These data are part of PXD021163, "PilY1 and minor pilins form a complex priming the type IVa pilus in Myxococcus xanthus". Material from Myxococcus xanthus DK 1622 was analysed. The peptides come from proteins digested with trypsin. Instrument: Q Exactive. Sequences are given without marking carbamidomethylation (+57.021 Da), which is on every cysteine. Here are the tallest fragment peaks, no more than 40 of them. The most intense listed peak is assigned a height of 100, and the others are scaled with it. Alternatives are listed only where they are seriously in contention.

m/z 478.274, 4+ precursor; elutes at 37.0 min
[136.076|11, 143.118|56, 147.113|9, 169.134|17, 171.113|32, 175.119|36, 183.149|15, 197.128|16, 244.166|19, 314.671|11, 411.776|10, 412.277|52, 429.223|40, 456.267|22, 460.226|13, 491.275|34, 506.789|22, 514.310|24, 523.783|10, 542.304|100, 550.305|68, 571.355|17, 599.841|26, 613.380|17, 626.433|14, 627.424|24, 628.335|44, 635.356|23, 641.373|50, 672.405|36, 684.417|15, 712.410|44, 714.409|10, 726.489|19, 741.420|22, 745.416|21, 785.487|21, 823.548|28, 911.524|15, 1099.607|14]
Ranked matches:
  RNSALVAVSTGLLHGMKR (prob. 99%)
Mods: none; Formula: C81H144N28O23S; Matched intensity: 67%; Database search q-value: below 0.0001; From protein: Protease HtpX homolog (htpX, Q1DEU3); Location: 126-143; Species: Myxococcus xanthus; Stretches of unproven order: R1-A4, G11-L12, G15-K17
Marked peaks:
int(VA-CO)	143.118
int(VA)	171.113
y1	175.119
y5²⁺	314.671
b4	429.223
y8²⁺	456.267
y4	491.275
y9²⁺	506.789
a5	514.310
b5	542.304
y10²⁺	550.305
y11²⁺	599.841
a6	613.380
y5	628.335
y12²⁺	635.356
b6	641.373
a7	684.417
b7	712.410
y6	741.420
y8	911.524
y10	1099.607